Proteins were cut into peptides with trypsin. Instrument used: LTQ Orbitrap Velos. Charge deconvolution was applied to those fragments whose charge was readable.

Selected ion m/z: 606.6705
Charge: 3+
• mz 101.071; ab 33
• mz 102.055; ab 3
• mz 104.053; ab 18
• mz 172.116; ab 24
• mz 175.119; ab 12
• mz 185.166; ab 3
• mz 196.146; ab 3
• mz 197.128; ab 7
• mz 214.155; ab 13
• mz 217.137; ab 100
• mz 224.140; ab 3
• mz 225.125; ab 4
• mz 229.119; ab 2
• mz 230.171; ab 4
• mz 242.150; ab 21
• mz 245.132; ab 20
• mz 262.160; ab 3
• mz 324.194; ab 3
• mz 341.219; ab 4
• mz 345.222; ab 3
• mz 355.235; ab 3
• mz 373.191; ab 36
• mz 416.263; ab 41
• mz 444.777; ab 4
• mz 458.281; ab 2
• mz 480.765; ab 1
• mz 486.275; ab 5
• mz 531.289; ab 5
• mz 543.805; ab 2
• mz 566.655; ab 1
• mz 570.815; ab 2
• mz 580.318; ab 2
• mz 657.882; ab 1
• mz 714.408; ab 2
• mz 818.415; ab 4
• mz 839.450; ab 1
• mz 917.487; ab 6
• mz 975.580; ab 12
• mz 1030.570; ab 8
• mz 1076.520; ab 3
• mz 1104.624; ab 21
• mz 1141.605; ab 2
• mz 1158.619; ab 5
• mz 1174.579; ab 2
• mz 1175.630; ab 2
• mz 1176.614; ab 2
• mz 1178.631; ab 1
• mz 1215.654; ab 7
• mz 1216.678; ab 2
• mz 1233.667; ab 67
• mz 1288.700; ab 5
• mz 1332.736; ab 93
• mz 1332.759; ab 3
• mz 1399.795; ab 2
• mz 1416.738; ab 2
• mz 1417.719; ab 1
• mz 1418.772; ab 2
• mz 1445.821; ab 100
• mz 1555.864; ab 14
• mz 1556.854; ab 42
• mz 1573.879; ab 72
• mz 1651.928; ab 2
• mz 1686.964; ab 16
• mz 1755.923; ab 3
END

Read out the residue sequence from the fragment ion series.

The precursor m/z of 606.6705 at charge 3+ translates to a neutral mass of 1816.990 Da.

y ladder from the C-terminus, baseline water + proton = 19.018:
y1 175.119: +156.101 = R
y3 345.222: +170.103 = a mass that would fit A + V, or G + L/I
y4 416.263: +71.041 = A
y5 531.289: +115.026 = D
y7 975.580: +444.291 = a mass that would fit K(+229.16) + S
y8 1104.624: +129.044 = E
y9 1233.667: +129.043 = E
y10 1332.736: +99.069 = V
y11 1445.821: +113.085 = L/I
y12 1573.879: +128.058 = Q
y13 1686.964: +113.085 = L/I
The last y ion falls 131.03 short of MH+, which corresponds to M

b series | from N-terminus | start H+ (1.007):
b2 245.132: +244.125 = a mass that would fit F + P, or L/I + M
b3 373.191: +128.059 = Q
b4 486.275: +113.084 = L/I

So far the sequence reads MLQLVEE[444.291 Da]DA[170.103 Da]R, with masses in place of the unread parts. Leu and Ile weigh the same, so both are written L.

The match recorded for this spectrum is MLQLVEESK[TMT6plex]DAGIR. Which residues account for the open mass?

SK[TMT6plex] accounts for the 444.291 gap (calc. 444.290).
GI accounts for the 170.103 gap (calc. 170.106).
Its calculated mass is 1816.992 Da, and the precursor gives 1816.990.

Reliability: almost certain
Marked peaks:
- 1445.82: y(11)
- 217.14: a(2)
- 1332.74: y(10)
- 1573.88: y(12)
- 1233.67: y(9)
- 1556.85: y(12)-NH3
- 416.26: y(4)
- 373.19: b(3)
- 101.07: imm Q
- 242.15: int. LQ
- 1104.62: y(8)
- 245.13: b(2)
- 104.05: imm M
- 1686.96: y(13)
- 1555.86: y(12)-H2O
- 214.16: int. LQ-CO
- 175.12: y(1)
- 975.58: y(7)
- 1215.65: y(9)-H2O
- 486.28: b(4)
- 531.29: y(5)
- 230.17: whole tag
- 444.78: y(6)^2+
- 341.22: int. QLV
- 355.24: int. LQL
- 345.22: y(3)
- 102.06: imm E
- 229.12: int. VE
- 458.28: a(4)
- 543.81: y(8)-H2O^2+
- 714.41: y(11)-H2O^2+